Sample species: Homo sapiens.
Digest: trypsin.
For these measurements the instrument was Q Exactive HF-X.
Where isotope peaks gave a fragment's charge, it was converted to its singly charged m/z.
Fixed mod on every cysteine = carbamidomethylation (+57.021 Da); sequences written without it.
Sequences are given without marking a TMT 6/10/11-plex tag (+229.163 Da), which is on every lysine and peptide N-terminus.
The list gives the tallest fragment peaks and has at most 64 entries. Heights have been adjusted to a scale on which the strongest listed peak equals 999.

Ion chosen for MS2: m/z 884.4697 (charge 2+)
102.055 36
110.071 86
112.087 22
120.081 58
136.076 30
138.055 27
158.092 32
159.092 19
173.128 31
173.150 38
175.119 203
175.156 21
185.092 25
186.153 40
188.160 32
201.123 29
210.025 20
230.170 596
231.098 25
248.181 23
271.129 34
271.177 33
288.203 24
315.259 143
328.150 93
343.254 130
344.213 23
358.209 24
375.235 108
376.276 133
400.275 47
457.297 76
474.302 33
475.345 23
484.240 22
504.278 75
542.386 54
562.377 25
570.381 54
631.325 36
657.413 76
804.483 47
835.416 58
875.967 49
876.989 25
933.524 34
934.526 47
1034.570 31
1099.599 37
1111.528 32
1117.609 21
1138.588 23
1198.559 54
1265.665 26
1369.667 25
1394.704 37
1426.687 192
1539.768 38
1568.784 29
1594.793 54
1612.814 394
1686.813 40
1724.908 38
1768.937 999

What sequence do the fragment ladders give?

The neutral mass of the precursor (m/z 884.4697, 2+) is 1766.925 Da.

y ions read from the C-terminal end; the starting point is water plus a proton (19.018):
y1 175.119: +156.101 = R
y2 288.203: +113.084 = L/I
y3 375.235: +87.032 = S
y4 504.278: +129.043 = E
y(n) 835.416: +331.138 = an open gap
y(n) 1111.528: +276.112 = possibly E + F (order not shown)
y(n) 1198.559: +87.031 = S
Interval from the last y ion to the full peptide (MH+): 569.37 = an open gap

With a proton (1.007) as the starting point, the b ladder from the N-terminus reads:
b1 343.254: +342.247 = L/I with the terminal +229.16
b2 400.275: +57.021 = G
b3 457.297: +57.022 = G
b4 570.381: +113.084 = L/I
b5 657.413: +87.032 = S
b6 804.483: +147.070 = F
b7 933.524: +129.041 = E
b8 1034.570: +101.046 = T

From b 1034.570, y 504.278 and the neutral mass: 230.09 = possibly E + T, or M + V (order not shown)

What the steps support is LGGLSFET<gap 230.09>ESLR; they leave the rest open. Any L could be I.

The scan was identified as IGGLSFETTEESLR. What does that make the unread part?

230.09 Da is TE, whose residues add up to 230.090.
The whole peptide comes to 1766.925 Da, against 1766.925 measured.

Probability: 0.99
Fragment matches: whole tag = 230.170, y1 = 175.119, a1 = 315.259, b1 = 343.254, y3 = 375.235, b5 = 657.413, b3 = 457.297, y4 = 504.278, immonium F = 120.081, y7 = 835.416, b4 = 570.381, y10 = 1198.559, a4 = 542.386, b2 = 400.275, b6 = 804.483, immonium E = 102.055, b7 = 933.524, y2-NH3 = 271.177, y1-NH3 = 158.092, y9 = 1111.528, b8 = 1034.570, y2 = 288.203, y3-NH3 = 358.209, immonium R-NH3 = 112.087, b9-H2O = 1117.609